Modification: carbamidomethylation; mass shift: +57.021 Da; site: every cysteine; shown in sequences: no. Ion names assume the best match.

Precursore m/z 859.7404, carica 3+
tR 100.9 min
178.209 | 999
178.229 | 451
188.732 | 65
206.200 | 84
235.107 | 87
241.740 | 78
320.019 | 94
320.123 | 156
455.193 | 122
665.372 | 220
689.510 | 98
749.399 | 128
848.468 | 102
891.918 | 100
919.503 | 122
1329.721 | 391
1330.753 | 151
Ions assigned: a2 at 235.107, b3 at 320.123, y11²⁺ at 665.372, y6 at 749.399, y7 at 848.468, y8 at 919.503
Candidate peptides:
1. DFGYVCETEFPAK[GG]AVAEFLNR: 90%
Elemental formula: C116H169N29O36S | Share of listed intensity explained: 24% | Cleavages seen: 5 of 20 | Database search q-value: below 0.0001 | From protein: Transcription factor AP-2-alpha (TFAP2A, P05549) | Protein positions: 303-323 | Measured neutral mass: 2576.199 Da

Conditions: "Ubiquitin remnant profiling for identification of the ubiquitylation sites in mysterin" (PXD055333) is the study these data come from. Origin (species): Homo sapiens. Protein digestion was performed with trypsin. Precursors were fragmented using HCD; instrument: Orbitrap Fusion Lumos.